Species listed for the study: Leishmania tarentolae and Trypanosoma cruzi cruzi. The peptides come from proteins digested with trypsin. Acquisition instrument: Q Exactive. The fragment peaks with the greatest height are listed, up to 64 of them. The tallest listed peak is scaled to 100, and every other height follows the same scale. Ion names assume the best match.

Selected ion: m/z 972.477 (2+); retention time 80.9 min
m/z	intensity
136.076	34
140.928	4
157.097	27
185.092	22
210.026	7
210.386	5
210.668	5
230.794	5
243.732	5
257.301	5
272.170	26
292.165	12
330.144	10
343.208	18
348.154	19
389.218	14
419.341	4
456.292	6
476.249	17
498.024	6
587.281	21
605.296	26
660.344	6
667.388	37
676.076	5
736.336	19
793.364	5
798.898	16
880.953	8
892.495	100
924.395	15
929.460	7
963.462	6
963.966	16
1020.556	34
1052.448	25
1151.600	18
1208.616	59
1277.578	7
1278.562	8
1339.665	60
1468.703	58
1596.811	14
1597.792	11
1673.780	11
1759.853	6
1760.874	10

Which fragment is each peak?
892.495 -> y(8), 1339.665 -> y(12), 1208.616 -> y(11), 1468.703 -> y(13), 667.388 -> y(6), 1020.556 -> y(9), 136.076 -> Imm-Y, 157.097 -> a(2), 272.170 -> y(2), 605.296 -> b(5), 1052.448 -> b(9), 185.092 -> b(2), 587.281 -> b(5)-H2O, 348.154 -> b(3), 736.336 -> b(6), 343.208 -> y(3), 1151.600 -> y(10), 476.249 -> b(4), 963.966 -> prec-NH3++, 798.898 -> y(14)++, 924.395 -> b(8), 389.218 -> PYK internal, 1596.811 -> y(14), 292.165 -> YK internal, 330.144 -> b(3)-H2O, 1277.578 -> b(11), 963.462 -> prec-H2O++, 456.292 -> y(4), 1759.853 -> y(15), 793.364 -> b(7)

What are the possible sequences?
SPYKEMGMQPQPNLAPR
How sure: very high
Runners-up: none found

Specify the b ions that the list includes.
b2, b3, b4, b5, b6, b7, b8, b9 and b11.

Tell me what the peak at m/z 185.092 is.
What appears at m/z 185.092 is b(2), namely the first 2 residues (SP), charge 1+.

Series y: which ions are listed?
y2, y3, y4, y6, y8, y9, y10, y11, y12, y13, y14 and y15.